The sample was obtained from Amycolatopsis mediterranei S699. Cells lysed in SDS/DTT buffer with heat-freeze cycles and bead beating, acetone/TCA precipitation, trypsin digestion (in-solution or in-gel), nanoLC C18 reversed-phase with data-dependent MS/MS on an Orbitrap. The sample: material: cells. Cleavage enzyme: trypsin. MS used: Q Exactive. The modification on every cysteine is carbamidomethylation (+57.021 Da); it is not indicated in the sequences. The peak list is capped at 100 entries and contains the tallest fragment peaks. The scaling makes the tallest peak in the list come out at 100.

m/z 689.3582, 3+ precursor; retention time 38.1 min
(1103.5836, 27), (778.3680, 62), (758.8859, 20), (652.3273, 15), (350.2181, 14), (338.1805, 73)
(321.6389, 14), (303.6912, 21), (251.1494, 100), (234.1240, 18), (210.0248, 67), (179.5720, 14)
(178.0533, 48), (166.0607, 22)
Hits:
* LHVEAPSTEPVKPLDDYR: 90%
Explained intensity: 52% | Backbone bonds with an ion: 5 of 17 | Protein's organism: Amycolatopsis mediterranei | Residues the ladder does not order: L1-H2, E4-A5, P6-K12, P13-D16, Y17-R18
Peaks accounted for: 251.15 b2; 338.18 y2; 778.37 y6; 758.89 y13++; 350.22 b3